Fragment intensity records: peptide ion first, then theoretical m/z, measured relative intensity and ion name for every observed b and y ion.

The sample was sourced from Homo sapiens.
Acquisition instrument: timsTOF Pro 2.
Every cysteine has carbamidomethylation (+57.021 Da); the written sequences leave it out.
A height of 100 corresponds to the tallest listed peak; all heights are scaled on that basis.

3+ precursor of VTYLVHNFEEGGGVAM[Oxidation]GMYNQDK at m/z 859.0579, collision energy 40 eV
<peaks>
364.187;27.17 b3
390.198;13.05 y3
477.271;11.96 b4
501.705;28.27 y8^2
504.241;67.38 y4
537.223;75.00 y9^2
576.339;17.40 b5
586.757;55.42 y10^2
615.268;55.42 y11^2
616.801;35.86 b10^2
643.779;60.89 y12^2
645.312;79.35 b11^2
667.305;58.69 y5
672.290;51.07 y13^2
673.822;58.69 b12^2
702.333;65.23 b13^2
713.398;10.87 b6
751.867;54.35 b14^2
787.386;51.07 b15^2
798.345;11.96 y6
855.367;66.31 y7
860.904;21.74 b16^2
931.888;43.48 y17^2
954.935;58.69 b18^2
974.509;32.62 b8
1000.417;63.04 y18^2
1002.402;73.93 y8
1073.439;100.00 y9
1103.552;10.87 b9
1106.494;41.31 y20^2
1157.517;11.96 b21^2
1172.507;10.87 y10
1188.025;36.96 y21^2
1229.529;26.10 y11
1238.549;10.87 y22^2
1403.659;40.21 b13
</peaks>

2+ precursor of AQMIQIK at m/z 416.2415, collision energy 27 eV
<peaks>
260.197;100.00 y2
331.143;95.85 b3
388.255;97.90 y3
501.340;50.00 y4
632.380;97.90 y5
</peaks>

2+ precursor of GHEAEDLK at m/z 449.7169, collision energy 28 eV
<peaks>
260.197;27.15 y2
324.130;63.57 b3
375.224;15.00 y3
395.167;28.56 b4
504.266;27.86 y4
524.210;41.43 b5
575.304;19.29 y5
639.237;100.00 b6
704.346;20.72 y6
752.321;17.14 b7
841.405;20.72 y7
</peaks>

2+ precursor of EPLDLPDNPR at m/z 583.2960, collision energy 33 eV
<peaks>
227.103;2.69 b2
272.172;7.58 y2
386.215;33.50 y3
455.214;11.00 b4
501.242;8.80 y4
568.298;6.36 b5
598.294;100.00 y5
711.378;14.92 y6
826.405;26.90 y7
939.489;10.02 y8
</peaks>

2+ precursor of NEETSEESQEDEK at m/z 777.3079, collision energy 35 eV
<peaks>
244.093;57.47 b2
276.155;68.07 y2
373.135;48.93 b3
391.182;82.96 y3
520.225;23.40 y4
561.215;76.61 b5
648.284;27.66 y5
735.316;48.93 y6
864.358;100.00 y7
906.332;46.80 b8
993.401;21.28 y8
</peaks>

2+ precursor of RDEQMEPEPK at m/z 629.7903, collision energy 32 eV
<peaks>
244.166;100.00 y2
272.135;12.90 b2
373.208;30.96 y3
401.178;16.77 b3
470.261;26.44 y4
529.237;14.84 b4
660.277;6.45 b5
730.344;14.84 y6
789.320;30.32 b6
858.403;14.20 y7
886.372;6.45 b7
1015.415;52.88 b8
</peaks>

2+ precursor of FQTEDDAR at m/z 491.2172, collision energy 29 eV
<peaks>
246.156;55.13 y2
276.134;42.99 b2
361.183;35.52 y3
476.210;9.34 y4
605.253;87.84 y5
706.300;100.00 y6
834.359;83.15 y7
</peaks>

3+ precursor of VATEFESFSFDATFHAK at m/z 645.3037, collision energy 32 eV
<peaks>
218.150;32.57 y2
272.160;47.73 b3
337.685;29.54 y6^2
355.209;100.00 y3
395.198;34.84 y7^2
401.203;31.05 b4
468.732;26.51 y8^2
502.277;50.78 y4
512.248;50.78 y9^2
548.271;39.40 b5
585.783;56.84 y10^2
603.325;52.29 y5
674.362;76.51 y6
677.314;33.33 b6
693.820;27.27 y12^2
764.346;56.05 b7
767.354;56.84 y13^2
789.389;42.43 y7
831.875;56.84 y14^2
882.399;43.19 y15^2
917.918;17.42 y16^2
936.457;36.35 y8
998.447;8.33 b9
1023.489;31.81 y9
1170.558;7.57 y10
1257.590;15.91 y11
</peaks>

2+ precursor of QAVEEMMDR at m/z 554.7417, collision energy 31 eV
<peaks>
290.146;33.33 y2
299.171;27.12 b3
421.186;58.15 y3
552.227;51.95 y4
557.257;7.75 b5
681.269;100.00 y5
688.297;33.33 b6
810.312;51.17 y6
909.380;72.07 y7
980.418;33.33 y8
</peaks>

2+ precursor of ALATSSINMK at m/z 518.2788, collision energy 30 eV
<peaks>
256.166;78.03 b3
392.196;58.54 y3
505.280;24.39 y4
592.312;100.00 y5
679.344;60.99 y6
780.392;58.54 y7
851.429;60.99 y8
</peaks>

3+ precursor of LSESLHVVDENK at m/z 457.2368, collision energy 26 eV
<peaks>
261.156;55.32 y2
390.198;66.02 y3
505.225;36.89 y4
520.772;9.71 y9^2
585.293;54.35 y10^2
604.294;66.02 y5
628.810;100.00 y11^2
667.341;49.51 b6
703.362;27.17 y6
840.421;57.28 y7
1040.537;23.30 y9
</peaks>

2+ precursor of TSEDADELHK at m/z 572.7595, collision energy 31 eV
<peaks>
284.172;78.47 y2
397.256;50.78 y3
433.157;53.86 b4
526.298;32.30 y4
619.221;32.30 b6
641.325;47.68 y5
712.362;64.60 y6
827.389;100.00 y7
861.347;83.06 b8
956.432;75.39 y8
998.406;46.14 b9
1043.464;16.92 y9
</peaks>

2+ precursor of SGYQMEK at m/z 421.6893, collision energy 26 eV
<peaks>
276.155;76.37 y2
308.124;52.73 b3
407.196;100.00 y3
436.183;100.00 b4
535.254;98.19 y4
698.318;81.84 y5
755.339;41.82 y6
</peaks>